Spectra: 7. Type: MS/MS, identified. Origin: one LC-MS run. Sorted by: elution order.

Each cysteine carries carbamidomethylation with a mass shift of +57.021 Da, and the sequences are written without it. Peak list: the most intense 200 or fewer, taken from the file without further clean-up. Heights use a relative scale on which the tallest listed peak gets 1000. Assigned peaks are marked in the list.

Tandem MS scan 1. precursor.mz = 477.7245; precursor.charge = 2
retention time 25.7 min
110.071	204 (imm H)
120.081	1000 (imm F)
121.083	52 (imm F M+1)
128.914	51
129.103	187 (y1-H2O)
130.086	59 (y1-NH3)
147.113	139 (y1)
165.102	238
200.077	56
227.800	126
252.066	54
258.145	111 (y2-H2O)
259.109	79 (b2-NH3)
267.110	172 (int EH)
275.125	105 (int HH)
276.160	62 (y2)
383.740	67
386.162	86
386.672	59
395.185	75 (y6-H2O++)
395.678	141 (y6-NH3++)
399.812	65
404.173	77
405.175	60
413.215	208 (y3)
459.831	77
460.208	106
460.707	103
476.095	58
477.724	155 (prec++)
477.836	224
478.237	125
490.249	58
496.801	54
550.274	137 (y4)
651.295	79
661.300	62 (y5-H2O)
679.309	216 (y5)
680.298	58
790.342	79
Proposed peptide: FQEHHEK
Assignment confidence: 98%
Competing matches: none found
Modifications: none
Monoisotopic mass: 953.4355 Da
Error: -1.1 ppm
Cleavages seen: 5 of 6
Organism: Mus musculus

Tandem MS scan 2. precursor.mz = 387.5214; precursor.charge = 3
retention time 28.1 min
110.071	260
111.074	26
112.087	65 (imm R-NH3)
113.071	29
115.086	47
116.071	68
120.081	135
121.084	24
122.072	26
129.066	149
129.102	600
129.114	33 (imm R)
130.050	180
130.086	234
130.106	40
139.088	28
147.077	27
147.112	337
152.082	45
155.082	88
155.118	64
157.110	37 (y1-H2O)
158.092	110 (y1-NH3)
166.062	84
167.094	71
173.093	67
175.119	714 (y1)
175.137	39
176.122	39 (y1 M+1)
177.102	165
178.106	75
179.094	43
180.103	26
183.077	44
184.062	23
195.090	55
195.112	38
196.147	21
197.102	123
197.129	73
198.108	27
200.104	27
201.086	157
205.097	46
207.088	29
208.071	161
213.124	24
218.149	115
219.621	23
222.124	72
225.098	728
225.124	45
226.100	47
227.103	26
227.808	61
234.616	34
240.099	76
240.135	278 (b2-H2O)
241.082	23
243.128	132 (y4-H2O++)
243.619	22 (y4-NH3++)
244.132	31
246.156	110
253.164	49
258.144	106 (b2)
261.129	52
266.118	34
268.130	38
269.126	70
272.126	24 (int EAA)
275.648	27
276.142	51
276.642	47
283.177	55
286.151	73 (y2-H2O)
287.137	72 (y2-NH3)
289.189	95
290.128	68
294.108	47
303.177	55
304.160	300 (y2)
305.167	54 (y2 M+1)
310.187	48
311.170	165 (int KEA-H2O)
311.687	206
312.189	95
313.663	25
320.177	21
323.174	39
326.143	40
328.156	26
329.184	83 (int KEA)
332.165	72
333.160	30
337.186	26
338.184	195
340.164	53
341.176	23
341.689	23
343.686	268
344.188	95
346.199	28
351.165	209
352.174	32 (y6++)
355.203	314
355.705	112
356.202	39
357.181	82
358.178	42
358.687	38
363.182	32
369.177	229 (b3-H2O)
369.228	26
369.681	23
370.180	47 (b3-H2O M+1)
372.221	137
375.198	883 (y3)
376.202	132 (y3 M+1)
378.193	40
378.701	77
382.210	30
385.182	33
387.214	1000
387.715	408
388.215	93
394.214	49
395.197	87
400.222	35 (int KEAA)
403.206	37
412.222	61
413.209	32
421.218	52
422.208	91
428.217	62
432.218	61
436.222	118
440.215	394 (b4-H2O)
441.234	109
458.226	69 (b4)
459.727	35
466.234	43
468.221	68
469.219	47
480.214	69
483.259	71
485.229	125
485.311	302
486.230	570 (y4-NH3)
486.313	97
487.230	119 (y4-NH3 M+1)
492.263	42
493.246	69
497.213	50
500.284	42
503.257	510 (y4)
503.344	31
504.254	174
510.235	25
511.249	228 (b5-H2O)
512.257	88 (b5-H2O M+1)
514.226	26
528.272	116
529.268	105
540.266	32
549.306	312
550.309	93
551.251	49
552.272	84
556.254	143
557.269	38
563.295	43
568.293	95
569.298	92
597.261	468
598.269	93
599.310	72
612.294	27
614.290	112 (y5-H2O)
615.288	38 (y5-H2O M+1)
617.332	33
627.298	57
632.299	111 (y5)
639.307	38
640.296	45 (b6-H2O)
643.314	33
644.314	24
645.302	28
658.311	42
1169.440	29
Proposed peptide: EKEAAEQAER
Assignment confidence: 99%
Competing matches: none found
Modifications: none
Monoisotopic mass: 1159.5469 Da
Error: -3.9 ppm
Cleavages seen: 7 of 9
Organism: Mus musculus
Likely interfering peptide: SHIM(ox)AAK/2 at m/z 387.20, with 147.112 [y1], 218.149 [y2], 225.098 [b2], 289.189 [y3], 338.184 [b3], 436.222 [y4], 549.306 [y5], 556.254 [b5]

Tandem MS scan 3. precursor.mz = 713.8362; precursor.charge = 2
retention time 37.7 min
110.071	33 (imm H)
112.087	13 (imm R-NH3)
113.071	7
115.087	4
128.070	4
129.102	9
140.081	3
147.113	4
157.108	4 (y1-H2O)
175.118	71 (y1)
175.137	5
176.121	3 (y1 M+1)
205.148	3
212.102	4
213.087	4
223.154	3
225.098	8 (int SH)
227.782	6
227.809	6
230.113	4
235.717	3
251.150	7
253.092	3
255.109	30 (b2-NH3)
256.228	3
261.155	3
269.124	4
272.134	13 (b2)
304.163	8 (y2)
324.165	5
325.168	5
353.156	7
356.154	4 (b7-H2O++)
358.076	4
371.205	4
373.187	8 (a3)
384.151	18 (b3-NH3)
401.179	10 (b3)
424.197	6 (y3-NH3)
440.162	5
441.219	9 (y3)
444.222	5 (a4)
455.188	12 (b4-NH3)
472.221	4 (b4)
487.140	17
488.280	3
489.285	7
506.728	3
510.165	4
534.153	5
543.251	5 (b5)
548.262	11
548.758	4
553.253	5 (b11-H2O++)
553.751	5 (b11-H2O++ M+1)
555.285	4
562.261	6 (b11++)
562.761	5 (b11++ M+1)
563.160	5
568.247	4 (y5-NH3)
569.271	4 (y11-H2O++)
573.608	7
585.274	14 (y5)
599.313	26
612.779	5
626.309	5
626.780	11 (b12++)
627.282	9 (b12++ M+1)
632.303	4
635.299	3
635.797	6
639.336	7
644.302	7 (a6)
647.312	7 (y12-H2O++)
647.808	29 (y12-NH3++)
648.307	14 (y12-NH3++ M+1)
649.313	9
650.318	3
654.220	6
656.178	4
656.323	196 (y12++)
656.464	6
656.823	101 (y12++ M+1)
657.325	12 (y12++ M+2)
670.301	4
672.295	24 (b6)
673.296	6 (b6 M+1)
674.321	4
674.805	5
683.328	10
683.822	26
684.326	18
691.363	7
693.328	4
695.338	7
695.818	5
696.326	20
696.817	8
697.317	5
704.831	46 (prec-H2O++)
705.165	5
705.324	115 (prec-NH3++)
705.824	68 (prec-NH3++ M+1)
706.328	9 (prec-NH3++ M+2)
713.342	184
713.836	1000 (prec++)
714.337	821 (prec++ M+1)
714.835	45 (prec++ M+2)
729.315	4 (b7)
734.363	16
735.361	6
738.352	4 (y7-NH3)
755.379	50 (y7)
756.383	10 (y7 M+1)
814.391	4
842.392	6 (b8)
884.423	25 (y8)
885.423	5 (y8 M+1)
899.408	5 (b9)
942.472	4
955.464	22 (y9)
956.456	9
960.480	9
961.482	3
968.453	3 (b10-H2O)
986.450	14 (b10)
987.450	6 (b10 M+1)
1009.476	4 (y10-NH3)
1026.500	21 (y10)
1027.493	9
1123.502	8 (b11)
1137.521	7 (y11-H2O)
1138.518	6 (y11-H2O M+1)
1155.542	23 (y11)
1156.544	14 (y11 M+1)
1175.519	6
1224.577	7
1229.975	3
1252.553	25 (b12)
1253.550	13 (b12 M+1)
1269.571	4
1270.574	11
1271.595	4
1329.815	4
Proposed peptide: DREAAEGLGSHER
Assignment confidence: 99%
Competing matches: none found
Modifications: none
Monoisotopic mass: 1425.6597 Da
Error: -1.3 ppm
Cleavages seen: 12 of 12
Organism: Mus musculus

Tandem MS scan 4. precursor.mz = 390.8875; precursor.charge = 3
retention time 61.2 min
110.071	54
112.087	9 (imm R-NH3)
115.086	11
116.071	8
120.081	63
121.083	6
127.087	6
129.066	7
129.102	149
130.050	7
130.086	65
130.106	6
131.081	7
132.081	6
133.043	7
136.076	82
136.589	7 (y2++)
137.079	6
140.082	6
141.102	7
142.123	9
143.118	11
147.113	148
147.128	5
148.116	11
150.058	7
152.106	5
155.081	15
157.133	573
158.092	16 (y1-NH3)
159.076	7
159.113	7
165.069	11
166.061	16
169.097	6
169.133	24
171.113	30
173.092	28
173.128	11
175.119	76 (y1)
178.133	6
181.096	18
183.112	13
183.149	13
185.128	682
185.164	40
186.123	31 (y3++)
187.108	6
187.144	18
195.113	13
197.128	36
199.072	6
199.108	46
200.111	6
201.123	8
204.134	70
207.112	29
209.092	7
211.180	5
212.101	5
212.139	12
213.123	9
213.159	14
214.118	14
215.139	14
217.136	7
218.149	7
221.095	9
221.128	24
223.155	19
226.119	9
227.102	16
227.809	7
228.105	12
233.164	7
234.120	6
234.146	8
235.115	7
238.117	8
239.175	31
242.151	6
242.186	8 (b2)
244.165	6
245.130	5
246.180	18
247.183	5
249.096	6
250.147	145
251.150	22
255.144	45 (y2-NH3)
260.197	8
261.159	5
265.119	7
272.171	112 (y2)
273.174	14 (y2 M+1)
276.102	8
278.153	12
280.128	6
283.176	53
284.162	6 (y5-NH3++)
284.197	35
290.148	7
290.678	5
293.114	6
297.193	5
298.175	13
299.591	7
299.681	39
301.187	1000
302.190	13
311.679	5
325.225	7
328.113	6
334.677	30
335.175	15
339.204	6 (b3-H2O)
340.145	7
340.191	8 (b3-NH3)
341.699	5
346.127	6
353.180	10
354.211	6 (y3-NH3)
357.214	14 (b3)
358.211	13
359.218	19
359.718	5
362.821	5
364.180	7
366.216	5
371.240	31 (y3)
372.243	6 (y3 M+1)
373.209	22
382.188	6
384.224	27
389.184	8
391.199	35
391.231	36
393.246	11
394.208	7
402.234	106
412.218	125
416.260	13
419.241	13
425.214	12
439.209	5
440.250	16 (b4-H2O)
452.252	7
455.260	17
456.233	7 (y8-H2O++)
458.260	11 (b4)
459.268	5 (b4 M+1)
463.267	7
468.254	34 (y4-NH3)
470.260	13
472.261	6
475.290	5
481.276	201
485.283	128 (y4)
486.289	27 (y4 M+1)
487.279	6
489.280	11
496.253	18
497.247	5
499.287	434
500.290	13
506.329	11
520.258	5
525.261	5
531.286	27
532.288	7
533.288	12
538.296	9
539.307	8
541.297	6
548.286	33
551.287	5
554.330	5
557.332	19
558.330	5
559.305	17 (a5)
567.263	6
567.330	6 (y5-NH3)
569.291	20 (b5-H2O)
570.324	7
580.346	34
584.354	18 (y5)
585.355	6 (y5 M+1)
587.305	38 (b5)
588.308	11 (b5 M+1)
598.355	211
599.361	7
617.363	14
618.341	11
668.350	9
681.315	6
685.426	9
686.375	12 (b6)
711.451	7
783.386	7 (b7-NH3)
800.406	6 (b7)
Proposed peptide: KLDTEVNVPR
Assignment confidence: 90%
Competing matches: none found
Modifications: none
Monoisotopic mass: 1169.6404 Da
Error: +0.2 ppm
Cleavages seen: 8 of 9
Organism: Mus musculus
Likely interfering peptide: ALVPTPGK/2 at m/z 391.74, with 147.113 [y1], 185.128 [b2], 204.134 [y2], 284.197 [b3], 301.187 [y3], 402.234 [y4], 499.287 [y5], 598.355 [y6]

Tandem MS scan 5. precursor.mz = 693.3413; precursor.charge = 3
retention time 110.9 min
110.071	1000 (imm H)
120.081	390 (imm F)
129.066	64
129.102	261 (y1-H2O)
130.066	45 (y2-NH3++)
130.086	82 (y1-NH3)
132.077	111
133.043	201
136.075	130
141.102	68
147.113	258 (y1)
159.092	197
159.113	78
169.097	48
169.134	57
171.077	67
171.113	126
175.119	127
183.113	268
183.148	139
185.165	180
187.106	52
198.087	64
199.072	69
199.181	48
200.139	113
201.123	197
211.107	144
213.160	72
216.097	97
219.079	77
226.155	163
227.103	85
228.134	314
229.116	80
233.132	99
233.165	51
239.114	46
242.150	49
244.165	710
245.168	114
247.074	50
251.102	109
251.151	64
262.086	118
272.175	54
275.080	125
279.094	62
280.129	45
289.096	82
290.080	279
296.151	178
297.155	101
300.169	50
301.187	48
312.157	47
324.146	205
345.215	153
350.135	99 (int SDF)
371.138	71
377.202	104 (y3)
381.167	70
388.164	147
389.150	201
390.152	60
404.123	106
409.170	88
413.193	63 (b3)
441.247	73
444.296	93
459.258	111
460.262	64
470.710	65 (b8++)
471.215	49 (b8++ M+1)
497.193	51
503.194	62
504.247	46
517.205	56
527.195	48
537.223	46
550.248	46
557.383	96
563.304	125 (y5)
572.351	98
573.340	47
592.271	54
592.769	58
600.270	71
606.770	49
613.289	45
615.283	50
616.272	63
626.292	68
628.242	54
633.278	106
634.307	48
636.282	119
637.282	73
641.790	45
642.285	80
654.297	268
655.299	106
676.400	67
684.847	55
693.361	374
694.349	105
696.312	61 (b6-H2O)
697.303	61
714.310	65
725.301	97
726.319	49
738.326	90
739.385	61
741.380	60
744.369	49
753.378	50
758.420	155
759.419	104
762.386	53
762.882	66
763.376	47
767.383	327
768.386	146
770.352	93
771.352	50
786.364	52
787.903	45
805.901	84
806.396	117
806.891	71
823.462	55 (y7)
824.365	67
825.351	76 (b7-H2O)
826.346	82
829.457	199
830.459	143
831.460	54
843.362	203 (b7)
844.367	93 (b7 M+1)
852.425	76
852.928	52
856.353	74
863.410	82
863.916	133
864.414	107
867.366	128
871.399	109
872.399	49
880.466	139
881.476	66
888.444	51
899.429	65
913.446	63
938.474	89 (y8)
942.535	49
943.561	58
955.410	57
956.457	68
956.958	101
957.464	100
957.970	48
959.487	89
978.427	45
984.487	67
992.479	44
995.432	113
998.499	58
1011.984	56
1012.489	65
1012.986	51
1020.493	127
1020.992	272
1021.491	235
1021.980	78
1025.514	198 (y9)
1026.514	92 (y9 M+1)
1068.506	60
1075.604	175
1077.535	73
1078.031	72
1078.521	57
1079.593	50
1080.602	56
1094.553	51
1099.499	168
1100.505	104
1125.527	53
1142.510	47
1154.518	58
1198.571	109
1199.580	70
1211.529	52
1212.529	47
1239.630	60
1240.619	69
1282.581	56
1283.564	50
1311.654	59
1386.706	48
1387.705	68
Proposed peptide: QFHETAEPISDFLSVTEK
Assignment confidence: 99%
Competing matches: none found
Modifications: none
Monoisotopic mass: 2077.0004 Da
Error: +0.8 ppm
Cleavages seen: 9 of 17
Organism: Mus musculus

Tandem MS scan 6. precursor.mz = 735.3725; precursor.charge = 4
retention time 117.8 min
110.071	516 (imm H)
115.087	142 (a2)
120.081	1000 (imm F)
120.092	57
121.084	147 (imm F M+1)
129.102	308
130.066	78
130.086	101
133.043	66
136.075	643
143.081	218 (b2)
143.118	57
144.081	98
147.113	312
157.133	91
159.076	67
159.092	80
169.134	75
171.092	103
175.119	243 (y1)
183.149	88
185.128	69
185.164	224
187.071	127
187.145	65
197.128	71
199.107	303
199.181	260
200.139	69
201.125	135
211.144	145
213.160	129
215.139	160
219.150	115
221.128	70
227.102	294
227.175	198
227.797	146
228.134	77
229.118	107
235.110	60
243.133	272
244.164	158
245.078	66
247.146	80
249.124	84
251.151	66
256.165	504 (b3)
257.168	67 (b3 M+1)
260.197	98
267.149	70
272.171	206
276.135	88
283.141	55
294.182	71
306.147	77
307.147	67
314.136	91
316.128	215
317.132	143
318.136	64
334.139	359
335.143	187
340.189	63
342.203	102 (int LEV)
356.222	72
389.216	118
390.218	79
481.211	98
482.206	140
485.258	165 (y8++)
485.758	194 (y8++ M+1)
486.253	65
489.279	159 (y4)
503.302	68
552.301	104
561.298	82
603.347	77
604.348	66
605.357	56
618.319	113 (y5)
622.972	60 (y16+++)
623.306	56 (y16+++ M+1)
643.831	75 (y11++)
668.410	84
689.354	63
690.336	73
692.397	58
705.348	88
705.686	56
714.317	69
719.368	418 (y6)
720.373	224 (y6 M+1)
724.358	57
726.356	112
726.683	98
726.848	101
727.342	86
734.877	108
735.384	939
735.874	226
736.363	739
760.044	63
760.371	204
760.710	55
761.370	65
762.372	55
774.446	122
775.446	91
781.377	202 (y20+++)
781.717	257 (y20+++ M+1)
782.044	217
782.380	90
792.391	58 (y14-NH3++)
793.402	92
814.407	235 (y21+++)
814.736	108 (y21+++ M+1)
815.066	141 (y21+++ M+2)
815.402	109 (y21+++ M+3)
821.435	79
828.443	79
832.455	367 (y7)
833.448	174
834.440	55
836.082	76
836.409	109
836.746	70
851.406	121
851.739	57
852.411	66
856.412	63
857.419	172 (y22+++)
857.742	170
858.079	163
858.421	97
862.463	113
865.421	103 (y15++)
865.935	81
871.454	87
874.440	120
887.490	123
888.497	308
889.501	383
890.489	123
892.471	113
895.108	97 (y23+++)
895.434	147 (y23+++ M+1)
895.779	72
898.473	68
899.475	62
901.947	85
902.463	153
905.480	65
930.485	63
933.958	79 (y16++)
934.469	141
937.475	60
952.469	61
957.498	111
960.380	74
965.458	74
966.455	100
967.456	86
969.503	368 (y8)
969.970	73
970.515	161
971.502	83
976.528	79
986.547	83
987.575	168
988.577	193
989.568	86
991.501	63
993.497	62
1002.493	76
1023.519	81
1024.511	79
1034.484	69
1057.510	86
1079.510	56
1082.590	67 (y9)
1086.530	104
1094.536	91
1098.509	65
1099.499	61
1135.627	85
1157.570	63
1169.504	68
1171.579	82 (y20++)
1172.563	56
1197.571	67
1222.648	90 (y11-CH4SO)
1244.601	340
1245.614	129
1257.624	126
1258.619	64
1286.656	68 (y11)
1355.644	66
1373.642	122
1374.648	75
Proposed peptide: AALLEVFQEAHEQSVGM(ox)LHLTESINR
Assignment confidence: 99%
Competing matches: none found
Modifications: oxidation on M17
Monoisotopic mass: 2937.4655 Da
Error: -1.6 ppm
Cleavages seen: 15 of 25
Organism: Mus musculus

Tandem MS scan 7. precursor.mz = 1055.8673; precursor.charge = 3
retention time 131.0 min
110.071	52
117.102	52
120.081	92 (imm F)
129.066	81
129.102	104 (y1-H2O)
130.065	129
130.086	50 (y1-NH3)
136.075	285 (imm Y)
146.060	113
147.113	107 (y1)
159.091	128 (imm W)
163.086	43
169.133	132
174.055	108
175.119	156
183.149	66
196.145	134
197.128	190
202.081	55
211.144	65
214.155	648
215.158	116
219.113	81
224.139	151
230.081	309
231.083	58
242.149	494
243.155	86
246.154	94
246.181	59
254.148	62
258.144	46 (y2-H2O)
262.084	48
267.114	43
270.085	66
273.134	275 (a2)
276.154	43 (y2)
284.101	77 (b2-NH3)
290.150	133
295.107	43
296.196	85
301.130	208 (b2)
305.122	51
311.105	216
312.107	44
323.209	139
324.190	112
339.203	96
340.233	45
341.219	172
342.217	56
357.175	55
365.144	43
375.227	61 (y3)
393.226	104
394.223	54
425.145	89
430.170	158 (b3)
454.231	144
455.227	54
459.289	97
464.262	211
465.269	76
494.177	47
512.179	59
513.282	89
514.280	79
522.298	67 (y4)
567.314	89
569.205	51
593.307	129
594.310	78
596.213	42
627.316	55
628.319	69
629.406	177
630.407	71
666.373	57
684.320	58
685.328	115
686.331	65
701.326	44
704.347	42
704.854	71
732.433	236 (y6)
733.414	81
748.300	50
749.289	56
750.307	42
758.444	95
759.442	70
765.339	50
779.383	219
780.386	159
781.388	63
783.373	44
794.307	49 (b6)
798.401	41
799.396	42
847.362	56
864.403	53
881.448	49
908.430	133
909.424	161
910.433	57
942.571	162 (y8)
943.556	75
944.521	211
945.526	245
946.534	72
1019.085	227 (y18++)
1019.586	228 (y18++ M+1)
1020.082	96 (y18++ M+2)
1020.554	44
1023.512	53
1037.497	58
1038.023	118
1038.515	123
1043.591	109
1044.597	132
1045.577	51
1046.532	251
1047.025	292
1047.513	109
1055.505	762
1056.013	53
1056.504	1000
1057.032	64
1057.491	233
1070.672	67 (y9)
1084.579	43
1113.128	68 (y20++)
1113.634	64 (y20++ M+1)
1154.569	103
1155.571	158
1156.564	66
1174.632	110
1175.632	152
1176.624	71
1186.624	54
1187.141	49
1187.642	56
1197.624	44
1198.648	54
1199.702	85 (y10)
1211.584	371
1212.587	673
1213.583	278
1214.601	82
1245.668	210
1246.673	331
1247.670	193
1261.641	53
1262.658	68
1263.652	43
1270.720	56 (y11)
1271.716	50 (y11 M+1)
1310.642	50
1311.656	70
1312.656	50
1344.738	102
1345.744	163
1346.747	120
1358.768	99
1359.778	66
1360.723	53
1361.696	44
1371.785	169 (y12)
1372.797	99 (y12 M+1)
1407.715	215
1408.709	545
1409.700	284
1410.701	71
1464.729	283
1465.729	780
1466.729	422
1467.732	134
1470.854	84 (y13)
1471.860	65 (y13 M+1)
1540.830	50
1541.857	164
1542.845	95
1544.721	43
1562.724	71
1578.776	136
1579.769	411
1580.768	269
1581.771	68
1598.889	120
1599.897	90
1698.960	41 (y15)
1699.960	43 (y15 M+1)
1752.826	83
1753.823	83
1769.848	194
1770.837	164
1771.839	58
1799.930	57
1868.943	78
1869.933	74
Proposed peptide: NWESNYFGMPLQDLVTAEKPIPLFVEK
Assignment confidence: 98%
Competing matches: none found
Modifications: none
Monoisotopic mass: 3164.5893 Da
Error: -2.9 ppm
Cleavages seen: 17 of 26
Organism: Mus musculus
Likely interfering peptide: YM(ox)NSGPVVAMVWEGLNVVK/2 at m/z 1055.03, with 246.181 [y2], 311.105 [b2], 459.289 [y4], 512.179 [b4], 569.205 [b5], 758.444 [y7], 944.521 [y8], 1043.591 [y9], 1174.632 [y10], 1245.668 [y11], 1344.738 [y12]

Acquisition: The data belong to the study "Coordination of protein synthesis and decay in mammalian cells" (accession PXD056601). Derived from Mus musculus. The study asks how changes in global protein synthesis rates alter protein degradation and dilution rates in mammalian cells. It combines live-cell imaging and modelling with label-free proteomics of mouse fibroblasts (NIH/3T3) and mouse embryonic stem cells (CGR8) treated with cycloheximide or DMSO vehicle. Digestion was done with trypsin. The instrument in this experiment was Orbitrap Exploris 480; ions were fragmented by HCD.